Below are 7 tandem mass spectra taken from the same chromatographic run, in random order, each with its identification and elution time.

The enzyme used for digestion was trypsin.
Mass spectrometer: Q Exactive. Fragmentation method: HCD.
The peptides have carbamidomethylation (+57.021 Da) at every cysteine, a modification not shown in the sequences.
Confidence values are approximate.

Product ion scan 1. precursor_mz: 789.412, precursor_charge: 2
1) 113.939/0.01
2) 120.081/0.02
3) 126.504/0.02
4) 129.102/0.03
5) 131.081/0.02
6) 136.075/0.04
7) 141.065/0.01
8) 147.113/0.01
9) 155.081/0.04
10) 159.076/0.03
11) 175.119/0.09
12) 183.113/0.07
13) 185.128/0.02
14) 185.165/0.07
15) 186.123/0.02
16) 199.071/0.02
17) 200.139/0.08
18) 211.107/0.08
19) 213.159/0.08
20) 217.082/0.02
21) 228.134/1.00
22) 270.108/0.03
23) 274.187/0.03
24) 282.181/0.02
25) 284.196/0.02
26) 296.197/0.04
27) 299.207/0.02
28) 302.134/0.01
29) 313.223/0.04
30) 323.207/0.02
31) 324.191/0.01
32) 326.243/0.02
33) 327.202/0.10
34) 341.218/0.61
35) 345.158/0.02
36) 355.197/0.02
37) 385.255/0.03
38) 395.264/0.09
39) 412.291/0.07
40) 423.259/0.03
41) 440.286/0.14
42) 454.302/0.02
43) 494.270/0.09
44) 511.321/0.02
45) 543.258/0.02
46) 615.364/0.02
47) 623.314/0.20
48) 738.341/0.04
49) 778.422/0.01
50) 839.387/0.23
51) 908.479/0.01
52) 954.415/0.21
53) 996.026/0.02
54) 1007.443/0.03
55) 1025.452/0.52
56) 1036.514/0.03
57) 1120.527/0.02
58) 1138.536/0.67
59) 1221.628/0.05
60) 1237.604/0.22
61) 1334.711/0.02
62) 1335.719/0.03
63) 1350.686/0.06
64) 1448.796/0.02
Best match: LNLVIADTDEGYVR
Confidence: confident, 99%
Annotated peaks: {"228.13": "b2", "1138.54": "y10", "341.22": "b3", "1025.45": "y9", "839.39": "y7", "1237.60": "y11", "954.42": "y8", "623.31": "y5", "440.29": "b4", "327.20": "internal-NLV", "175.12": "y1", "494.27": "y4", "200.14": "a2", "211.11": "b2-NH3", "213.16": "internal-LV", "185.17": "internal-LV-CO", "412.29": "a4", "1350.69": "y12", "136.08": "immonium Y", "738.34": "y6", "313.22": "a3", "423.26": "b4-NH3", "1007.44": "y9-H2O", "274.19": "y2", "217.08": "internal-DT", "1120.53": "y10-H2O", "199.07": "internal-DT-H2O", "326.24": "internal-LVI", "323.21": "b3-H2O", "185.13": "internal-IA", "284.20": "internal-VIA", "324.19": "b3-NH3"}
tR = 27.9 min

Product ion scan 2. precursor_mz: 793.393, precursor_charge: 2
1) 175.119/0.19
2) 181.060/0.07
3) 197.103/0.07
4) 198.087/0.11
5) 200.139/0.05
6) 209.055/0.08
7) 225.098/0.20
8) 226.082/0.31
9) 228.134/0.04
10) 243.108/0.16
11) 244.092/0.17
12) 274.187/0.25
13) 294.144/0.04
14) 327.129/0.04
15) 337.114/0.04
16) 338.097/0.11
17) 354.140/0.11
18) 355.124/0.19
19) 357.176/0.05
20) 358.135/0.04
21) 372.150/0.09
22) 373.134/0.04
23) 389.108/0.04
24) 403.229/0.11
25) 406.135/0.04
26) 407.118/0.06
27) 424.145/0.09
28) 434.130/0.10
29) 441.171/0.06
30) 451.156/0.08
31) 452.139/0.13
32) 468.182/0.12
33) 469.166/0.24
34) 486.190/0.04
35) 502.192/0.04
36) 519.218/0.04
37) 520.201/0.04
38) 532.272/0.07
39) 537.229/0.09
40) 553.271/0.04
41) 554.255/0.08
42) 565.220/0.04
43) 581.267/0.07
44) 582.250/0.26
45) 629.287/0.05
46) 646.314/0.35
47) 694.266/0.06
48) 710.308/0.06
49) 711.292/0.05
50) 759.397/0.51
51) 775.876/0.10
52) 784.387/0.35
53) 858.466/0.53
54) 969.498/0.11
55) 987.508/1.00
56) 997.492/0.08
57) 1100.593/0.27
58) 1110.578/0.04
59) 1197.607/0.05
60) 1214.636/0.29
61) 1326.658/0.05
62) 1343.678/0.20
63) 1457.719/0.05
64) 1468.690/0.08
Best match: QNENIEVINEEVR
Confidence: confident, 99%
Annotated peaks: {"987.51": "y8", "858.47": "y7", "759.40": "y6", "646.31": "y5", "784.39": "precursor-H2O++", "226.08": "b2-NH3", "1214.64": "y10", "1100.59": "y9", "582.25": "b5-NH3", "274.19": "y2", "469.17": "b4-NH3", "1343.68": "y11", "225.10": "b2-H2O", "175.12": "y1", "355.12": "b3-NH3", "244.09": "internal-NE", "243.11": "b2", "468.18": "b4-H2O", "354.14": "b3-H2O", "403.23": "y3", "969.50": "y8-H2O", "372.15": "b3", "532.27": "y4", "581.27": "b5-H2O", "710.31": "b6-H2O", "357.18": "internal-ENI", "711.29": "b6-NH3", "200.14": "internal-NI-CO", "1326.66": "y11-NH3", "1197.61": "y10-NH3", "629.29": "y5-NH3", "1457.72": "y12", "486.19": "b4", "358.14": "internal-NEN", "228.13": "internal-NI", "373.13": "internal-NEE"}
tR = 16.9 min

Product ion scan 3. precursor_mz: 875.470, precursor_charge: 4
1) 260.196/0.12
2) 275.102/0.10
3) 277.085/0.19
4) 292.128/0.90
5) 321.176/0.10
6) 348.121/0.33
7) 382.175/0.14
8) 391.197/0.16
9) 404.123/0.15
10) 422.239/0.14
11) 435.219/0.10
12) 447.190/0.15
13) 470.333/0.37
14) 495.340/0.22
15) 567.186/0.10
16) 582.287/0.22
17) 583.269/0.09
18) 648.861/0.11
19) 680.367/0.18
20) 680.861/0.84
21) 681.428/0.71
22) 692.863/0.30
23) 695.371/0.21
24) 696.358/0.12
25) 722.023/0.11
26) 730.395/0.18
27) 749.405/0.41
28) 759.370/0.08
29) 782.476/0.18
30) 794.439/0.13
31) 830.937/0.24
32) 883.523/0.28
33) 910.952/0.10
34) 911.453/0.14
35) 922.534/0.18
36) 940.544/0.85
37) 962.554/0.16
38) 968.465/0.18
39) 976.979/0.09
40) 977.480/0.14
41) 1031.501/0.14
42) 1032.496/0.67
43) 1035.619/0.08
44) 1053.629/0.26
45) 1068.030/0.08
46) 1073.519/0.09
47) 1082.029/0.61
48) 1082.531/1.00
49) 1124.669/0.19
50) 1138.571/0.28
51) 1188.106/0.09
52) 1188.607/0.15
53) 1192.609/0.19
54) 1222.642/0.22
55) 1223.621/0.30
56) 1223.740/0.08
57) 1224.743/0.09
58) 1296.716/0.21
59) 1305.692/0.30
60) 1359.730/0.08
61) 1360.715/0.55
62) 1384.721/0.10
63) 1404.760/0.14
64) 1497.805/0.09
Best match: RKPIPIEGSNYEIYCDQVIVAIGTTPNPILK
Confidence: confident, 99%
Annotated peaks: {"1082.53": "b18++ isotope", "940.54": "y9", "681.43": "y6", "1032.50": "b17++", "1082.03": "b18++", "749.41": "b13++", "470.33": "y4", "1223.62": "b21++", "692.86": "b12++", "1138.57": "b19++", "883.52": "y8", "1053.63": "y10", "830.94": "b14++", "495.34": "b4", "1124.67": "y11", "968.47": "b16++", "782.48": "y7", "922.53": "y9-H2O", "404.12": "internal-CDQ", "1188.61": "b20++ isotope", "422.24": "internal-PNPI", "911.45": "b15++ isotope", "260.20": "y2", "1384.72": "b12", "910.95": "b15++", "567.19": "internal-YCDQ", "1497.81": "b13", "1188.11": "b20++", "1073.52": "b18-NH3++", "1224.74": "y12 isotope", "1223.74": "y12", "1035.62": "y10-H2O"}
Likely also present: YAFM(ox)GGSNLVIFNSSK, charge 2, m/z 875.92; its peaks: y3 321.18, b3 382.18, y4 435.22, y5 582.29, y6 695.37, y7 794.44, y12 1222.64
tR = 36.8 min

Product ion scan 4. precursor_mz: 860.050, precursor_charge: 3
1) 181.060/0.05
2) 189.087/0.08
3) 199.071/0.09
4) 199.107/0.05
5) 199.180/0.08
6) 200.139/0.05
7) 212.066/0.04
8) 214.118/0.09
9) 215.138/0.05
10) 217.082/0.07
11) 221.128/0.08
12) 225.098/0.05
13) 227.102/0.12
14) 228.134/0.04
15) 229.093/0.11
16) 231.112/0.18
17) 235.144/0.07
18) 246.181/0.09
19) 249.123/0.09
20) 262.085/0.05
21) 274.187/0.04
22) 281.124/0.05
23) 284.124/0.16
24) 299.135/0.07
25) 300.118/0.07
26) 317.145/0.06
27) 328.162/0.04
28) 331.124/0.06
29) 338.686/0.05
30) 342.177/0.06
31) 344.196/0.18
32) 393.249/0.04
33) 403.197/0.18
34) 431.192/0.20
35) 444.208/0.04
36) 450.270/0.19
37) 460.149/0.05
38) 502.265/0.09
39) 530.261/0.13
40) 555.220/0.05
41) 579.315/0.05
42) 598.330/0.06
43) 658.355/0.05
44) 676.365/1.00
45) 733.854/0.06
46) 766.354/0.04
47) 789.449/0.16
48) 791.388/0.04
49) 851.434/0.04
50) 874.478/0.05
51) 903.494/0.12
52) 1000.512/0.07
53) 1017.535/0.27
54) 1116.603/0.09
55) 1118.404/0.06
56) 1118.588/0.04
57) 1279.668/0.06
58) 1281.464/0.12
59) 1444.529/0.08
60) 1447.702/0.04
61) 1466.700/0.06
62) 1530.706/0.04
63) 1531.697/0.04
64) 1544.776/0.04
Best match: ESTCWM(ox)SHTYYVNNLPEGFVK
Confidence: confident, 99%
Annotated peaks: {"676.37": "y6", "1017.54": "y9", "431.19": "internal-PEGF", "450.27": "y4", "284.12": "internal-PEG", "789.45": "y7", "530.26": "internal-PEGFV", "903.49": "y8", "1281.46": "b10-H2O", "227.10": "internal-PE", "229.09": "internal-NN", "246.18": "y2", "199.07": "b2-H2O", "1116.60": "y10", "214.12": "internal-VN", "1444.53": "b11-H2O", "189.09": "a2", "217.08": "b2", "1000.51": "y9-NH3", "300.12": "b3-H2O", "1279.67": "y11", "1118.40": "b9-H2O", "342.18": "internal-NNL", "460.15": "b4-H2O", "200.14": "internal-NL-CO", "199.11": "internal-PE-CO", "338.69": "y6++", "579.32": "y5", "262.09": "internal-TC", "225.10": "internal-SH", "658.36": "y6-H2O", "328.16": "internal-VNN", "393.25": "y3", "228.13": "internal-NL"}
tR = 25.8 min

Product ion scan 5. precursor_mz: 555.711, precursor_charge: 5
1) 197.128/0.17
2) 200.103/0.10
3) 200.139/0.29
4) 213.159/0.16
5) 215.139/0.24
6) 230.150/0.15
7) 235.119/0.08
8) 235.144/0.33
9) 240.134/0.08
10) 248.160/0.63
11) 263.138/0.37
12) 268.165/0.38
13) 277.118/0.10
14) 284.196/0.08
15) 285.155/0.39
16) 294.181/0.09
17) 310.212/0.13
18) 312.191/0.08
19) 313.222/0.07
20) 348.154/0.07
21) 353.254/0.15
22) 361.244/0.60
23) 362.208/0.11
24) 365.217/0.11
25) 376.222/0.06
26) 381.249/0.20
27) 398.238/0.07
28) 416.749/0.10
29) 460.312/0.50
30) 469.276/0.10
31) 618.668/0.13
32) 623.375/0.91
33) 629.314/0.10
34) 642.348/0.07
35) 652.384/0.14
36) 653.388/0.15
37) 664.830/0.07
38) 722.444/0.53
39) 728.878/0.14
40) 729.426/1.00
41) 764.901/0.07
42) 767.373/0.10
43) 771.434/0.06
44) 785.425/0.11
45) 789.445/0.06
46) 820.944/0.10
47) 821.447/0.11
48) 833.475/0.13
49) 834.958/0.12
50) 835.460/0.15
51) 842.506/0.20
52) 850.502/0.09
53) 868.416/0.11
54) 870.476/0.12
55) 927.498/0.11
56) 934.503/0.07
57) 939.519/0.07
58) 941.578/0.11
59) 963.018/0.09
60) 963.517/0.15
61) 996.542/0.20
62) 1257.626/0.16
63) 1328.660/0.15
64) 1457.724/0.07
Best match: GQVLAKPGSIKPHTYFEAQVYVLTK
Confidence: confident, 99%
Annotated peaks: {"623.38": "y5", "248.16": "y2", "361.24": "y3", "722.44": "y6", "460.31": "y4", "285.16": "b3", "263.14": "internal-VY", "235.14": "internal-VY-CO", "200.14": "internal-AK", "215.14": "internal-LT", "197.13": "internal-LT-H2O", "213.16": "internal-VL", "963.52": "b18++ isotope", "230.15": "y2-H2O", "618.67": "b17+++", "833.48": "y7-NH3", "927.50": "b17++", "362.21": "internal-VYV", "821.45": "b9-NH3", "416.75": "y7-H2O++", "469.28": "b5", "200.10": "internal-AQ", "277.12": "internal-FE", "963.02": "b18++", "850.50": "y7", "312.19": "y5++", "235.12": "internal-PH", "284.20": "internal-VLA", "348.15": "internal-FEA", "642.35": "b18+++", "313.22": "internal-LAK", "398.24": "b4", "376.22": "b8++", "789.45": "b15++"}
tR = 19.7 min

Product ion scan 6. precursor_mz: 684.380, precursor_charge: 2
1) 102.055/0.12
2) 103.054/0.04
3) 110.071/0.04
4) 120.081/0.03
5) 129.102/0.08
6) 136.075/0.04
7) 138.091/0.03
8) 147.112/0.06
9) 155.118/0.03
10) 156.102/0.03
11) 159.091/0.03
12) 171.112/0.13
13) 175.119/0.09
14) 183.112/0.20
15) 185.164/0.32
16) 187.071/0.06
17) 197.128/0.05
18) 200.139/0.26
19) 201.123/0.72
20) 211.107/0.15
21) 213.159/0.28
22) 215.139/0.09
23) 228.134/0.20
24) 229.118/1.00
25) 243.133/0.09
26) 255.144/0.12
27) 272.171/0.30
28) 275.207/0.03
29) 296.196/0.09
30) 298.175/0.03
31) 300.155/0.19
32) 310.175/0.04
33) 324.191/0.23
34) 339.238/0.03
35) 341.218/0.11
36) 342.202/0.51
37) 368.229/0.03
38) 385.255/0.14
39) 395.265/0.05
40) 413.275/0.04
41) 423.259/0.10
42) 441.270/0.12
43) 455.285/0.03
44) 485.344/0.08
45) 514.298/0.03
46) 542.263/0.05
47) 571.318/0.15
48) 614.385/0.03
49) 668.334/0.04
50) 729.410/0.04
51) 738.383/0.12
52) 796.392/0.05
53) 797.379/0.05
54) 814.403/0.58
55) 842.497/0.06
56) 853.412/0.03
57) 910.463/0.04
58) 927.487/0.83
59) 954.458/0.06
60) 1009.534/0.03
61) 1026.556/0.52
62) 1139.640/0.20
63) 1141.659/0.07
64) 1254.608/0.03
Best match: EVIVLENGELPR
Confidence: confident, 99%
Annotated peaks: {"229.12": "b2", "927.49": "y8", "201.12": "a2", "814.40": "y7", "1026.56": "y9", "342.20": "b3", "185.16": "internal-VI-CO", "272.17": "y2", "213.16": "internal-VI", "324.19": "b3-H2O", "1139.64": "y10", "300.16": "internal-GEL", "211.11": "b2-H2O", "571.32": "y5", "385.26": "y3", "102.06": "a1", "441.27": "b4", "255.14": "y2-NH3", "423.26": "b4-H2O", "215.14": "internal-LE-CO", "175.12": "y1", "243.13": "internal-LE", "187.07": "internal-GE", "796.39": "y7-H2O", "797.38": "y7-NH3", "910.46": "y8-NH3", "668.33": "y6-NH3", "413.28": "a4", "455.29": "internal-IVLE", "514.30": "y4", "368.23": "y3-NH3", "1009.53": "y9-NH3"}
tR = 23.1 min

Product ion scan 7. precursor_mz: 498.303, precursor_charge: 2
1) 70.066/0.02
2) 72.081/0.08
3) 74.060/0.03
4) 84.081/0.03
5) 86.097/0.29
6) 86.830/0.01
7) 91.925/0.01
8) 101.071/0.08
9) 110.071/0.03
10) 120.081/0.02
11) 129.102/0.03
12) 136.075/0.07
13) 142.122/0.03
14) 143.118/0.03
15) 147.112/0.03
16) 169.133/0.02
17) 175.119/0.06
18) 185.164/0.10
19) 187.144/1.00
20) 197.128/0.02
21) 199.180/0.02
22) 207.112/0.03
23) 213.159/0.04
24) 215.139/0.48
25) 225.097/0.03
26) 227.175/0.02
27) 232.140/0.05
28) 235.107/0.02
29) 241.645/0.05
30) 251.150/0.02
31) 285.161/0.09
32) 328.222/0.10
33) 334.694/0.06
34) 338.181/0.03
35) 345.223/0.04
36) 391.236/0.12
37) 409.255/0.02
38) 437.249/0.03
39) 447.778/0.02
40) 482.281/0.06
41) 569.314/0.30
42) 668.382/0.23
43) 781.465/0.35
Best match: TILVSHLGR
Confidence: probable, 90%
Annotated peaks: {"187.14": "a2", "215.14": "b2", "781.47": "y7", "569.31": "y5", "86.10": "immonium L/I", "668.38": "y6", "391.24": "y7++", "328.22": "b3", "185.16": "internal-LV-CO", "285.16": "y5++", "72.08": "immonium V", "482.28": "y4", "334.69": "y6++", "175.12": "y1", "232.14": "y2", "241.65": "y4++", "213.16": "internal-LV", "345.22": "y3", "110.07": "immonium H", "225.10": "internal-SH", "74.06": "a1", "338.18": "internal-SHL", "437.25": "internal-LVSH", "447.78": "y8++", "199.18": "internal-IL-CO", "227.18": "internal-IL", "197.13": "b2-H2O", "251.15": "internal-HL"}
tR = 13.7 min